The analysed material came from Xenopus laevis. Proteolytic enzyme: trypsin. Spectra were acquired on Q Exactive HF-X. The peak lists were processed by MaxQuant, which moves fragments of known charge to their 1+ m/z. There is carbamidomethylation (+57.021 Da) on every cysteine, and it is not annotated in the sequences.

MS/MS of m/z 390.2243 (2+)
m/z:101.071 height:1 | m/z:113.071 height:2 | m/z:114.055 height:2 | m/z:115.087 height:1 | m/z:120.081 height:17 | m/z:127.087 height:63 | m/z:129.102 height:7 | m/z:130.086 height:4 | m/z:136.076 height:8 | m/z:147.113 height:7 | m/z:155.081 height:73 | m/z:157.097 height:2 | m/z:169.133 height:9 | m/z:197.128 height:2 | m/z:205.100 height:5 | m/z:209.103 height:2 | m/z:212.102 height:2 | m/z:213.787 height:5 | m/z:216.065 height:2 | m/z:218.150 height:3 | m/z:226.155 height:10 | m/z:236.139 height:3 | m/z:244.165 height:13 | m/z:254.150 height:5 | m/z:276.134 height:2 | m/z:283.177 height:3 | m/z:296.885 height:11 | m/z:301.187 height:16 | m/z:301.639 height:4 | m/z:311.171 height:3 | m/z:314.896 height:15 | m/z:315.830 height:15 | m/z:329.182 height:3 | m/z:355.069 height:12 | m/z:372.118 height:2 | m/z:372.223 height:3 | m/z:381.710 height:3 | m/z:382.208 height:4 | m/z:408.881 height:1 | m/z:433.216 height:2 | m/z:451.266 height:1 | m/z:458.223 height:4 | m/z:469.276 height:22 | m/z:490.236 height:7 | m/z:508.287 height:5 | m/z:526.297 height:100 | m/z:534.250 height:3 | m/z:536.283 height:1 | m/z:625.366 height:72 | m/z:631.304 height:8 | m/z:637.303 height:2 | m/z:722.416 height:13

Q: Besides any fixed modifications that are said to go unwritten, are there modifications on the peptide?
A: No.

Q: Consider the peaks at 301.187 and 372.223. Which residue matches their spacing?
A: Peak-to-peak difference 71.036; matches alanine (A), residue mass 71.037.

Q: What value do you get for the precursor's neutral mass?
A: It comes to 778.434 Da, via (m/z − 1.00728) × 2.

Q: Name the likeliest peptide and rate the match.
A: GPVGPAGPK, probability 99%

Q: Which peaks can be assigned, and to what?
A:
147.113 → y1
244.165 → y2
301.187 → y3
372.223 → y4
469.276 → y5
526.297 → y6
625.366 → y7
722.416 → y8
155.081 → b2
254.150 → b3
311.171 → b4
536.283 → b7
129.102 → y1-H2O
130.086 → y1-NH3
283.177 → y3-H2O
236.139 → b3-H2O
127.087 → a2
226.155 → a3
508.287 → a7
381.710 → p-NH3^2+
157.097 → int VG
169.133 → int PV-CO
197.128 → int PV

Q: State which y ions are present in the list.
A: y1, y2, y3, y4, y5, y6, y7 and y8.

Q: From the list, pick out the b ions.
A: b2, b3, b4 and b7.